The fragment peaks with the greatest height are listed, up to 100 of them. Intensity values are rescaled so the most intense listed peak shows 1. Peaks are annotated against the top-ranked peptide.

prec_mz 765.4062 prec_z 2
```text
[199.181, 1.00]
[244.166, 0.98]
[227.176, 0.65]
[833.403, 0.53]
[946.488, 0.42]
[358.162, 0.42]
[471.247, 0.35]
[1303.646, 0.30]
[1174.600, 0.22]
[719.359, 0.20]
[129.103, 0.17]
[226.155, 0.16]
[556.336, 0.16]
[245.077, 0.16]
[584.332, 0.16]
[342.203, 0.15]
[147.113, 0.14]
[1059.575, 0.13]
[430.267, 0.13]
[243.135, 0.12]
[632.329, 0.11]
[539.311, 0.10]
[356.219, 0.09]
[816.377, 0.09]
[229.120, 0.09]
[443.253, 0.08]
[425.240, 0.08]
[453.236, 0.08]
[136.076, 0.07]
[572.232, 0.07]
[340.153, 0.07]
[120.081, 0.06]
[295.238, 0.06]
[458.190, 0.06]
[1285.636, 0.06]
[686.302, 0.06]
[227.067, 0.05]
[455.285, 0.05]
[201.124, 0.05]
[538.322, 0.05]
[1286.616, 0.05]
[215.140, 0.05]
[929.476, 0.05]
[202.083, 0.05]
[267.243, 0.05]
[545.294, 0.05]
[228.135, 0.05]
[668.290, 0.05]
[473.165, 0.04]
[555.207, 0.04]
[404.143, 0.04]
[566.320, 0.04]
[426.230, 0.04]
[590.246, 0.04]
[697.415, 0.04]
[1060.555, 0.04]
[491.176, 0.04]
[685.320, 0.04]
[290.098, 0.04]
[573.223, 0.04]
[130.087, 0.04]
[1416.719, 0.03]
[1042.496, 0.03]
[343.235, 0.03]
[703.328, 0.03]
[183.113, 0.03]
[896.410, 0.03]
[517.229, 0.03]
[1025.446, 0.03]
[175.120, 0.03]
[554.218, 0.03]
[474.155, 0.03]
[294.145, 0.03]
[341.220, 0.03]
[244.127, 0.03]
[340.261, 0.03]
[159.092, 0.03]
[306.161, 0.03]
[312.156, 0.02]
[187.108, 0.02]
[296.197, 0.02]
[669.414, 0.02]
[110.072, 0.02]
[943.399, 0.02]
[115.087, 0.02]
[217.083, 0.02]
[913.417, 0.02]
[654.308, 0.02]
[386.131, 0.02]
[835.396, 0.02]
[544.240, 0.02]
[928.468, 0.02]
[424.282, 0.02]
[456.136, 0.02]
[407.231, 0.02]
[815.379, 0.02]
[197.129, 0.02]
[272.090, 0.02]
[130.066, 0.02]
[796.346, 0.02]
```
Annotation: 147.11: y1; 244.17: y2; 343.24: y3; 430.27: y4; 545.29: y5; 632.33: y6; 719.36: y7; 833.40: y8; 946.49: y9; 1059.58: y10; 1174.60: y11; 1303.65: y12; 1416.72: y13; 227.18: b2; 356.22: b3; 471.25: b4; 584.33: b5; 697.42: b6; 129.10: y1-H2O; 130.09: y1-NH3; 226.16: y2-H2O; 816.38: y8-NH3; 928.47: y9-H2O; 1285.64: y12-H2O; 1286.62: y12-NH3; 453.24: b4-H2O; 566.32: b5-H2O; 199.18: a2; 443.25: a4; 556.34: a5; 187.11: int. SV; 197.13: int. VP; 201.12: int. DL-CO; 202.08: int. NS; 215.14: int. LE-CO; 217.08: int. ED-CO; 227.07: int. ED-H2O; 228.14: int. LN; 229.12: int. DL; 243.14: int. LE; 245.08: int. ED; 272.09: int. SSD-H2O; 290.10: int. SSD; 340.15: int. LED-H2O; 341.22: int. LLN; 342.20: int. DLL; 358.16: int. LED; 404.14: int. NSSD
Candidate sequences:
- LLEDLLNSSDSVPK, probability 99%
Modifications: none
Backbone bonds with an ion: 13 of 13
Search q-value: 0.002
From protein: Transaldolase (FUG_LOCUS55326, A0A4E9E673)
Residues: 339-352
Taxon: Gibberella zeae
Observed mass: 1528.798 Da

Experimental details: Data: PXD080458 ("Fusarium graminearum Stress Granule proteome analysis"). In terms of species, the sample is from Fusarium graminearum. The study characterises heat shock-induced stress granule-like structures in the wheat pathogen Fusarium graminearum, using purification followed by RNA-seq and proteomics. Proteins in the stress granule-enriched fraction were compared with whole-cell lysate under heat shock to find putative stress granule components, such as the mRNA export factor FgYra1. Conditions of this sample: extract: stress granule-enriched fraction. Proteolysis: trypsin. Acquired on Q Exactive.